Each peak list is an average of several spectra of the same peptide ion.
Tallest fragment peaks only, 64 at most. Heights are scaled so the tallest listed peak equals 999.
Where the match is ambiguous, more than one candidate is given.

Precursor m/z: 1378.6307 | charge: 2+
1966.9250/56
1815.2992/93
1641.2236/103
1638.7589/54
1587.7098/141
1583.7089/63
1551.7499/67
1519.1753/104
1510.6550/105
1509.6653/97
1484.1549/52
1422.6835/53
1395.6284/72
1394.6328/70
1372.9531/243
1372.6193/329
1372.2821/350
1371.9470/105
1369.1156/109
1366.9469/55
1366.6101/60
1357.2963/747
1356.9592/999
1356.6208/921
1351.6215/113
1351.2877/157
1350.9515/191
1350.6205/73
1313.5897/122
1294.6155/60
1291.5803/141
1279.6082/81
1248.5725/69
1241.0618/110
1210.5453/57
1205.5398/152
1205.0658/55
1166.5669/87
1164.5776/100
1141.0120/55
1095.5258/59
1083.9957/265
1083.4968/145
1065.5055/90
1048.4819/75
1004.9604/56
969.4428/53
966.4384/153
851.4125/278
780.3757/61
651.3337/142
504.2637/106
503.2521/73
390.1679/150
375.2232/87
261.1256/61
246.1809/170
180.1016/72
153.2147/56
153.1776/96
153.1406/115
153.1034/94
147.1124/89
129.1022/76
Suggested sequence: LM[+15.9949]EIAQQQHAQQQ[+0.9840]TAGADASANNAKD [low, 50%]; LM[+15.9949]EIAQQQHAQQQTAGADASANN[+0.9840]AKD [very low, 20%]; LM[+15.9949]EIAQQQHAQQQTAGADASAN[+0.9840]NAKD [very low, 20%]; something unlisted [very low, 10%]
Source protein: Chaperone protein DnaK (dnaK, P0A6Y8)
Protein positions: 598-623
Peak identities for the leading candidate:
261.1256: b2+
390.1679: b3+
503.2521: b4+
1083.4968: y21-NH3++
1083.9957: y21-NH3++ M+1
1095.5258: b9+
1166.5669: b10+
1205.5398: y13+
1248.5725: y24++
1294.6155: b11+
1313.5897: y25-NH3++
1422.6835: b12+
1551.7499: b13+
1966.9250: b18+

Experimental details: The sample originates from Escherichia coli. The fragments were produced by HCD.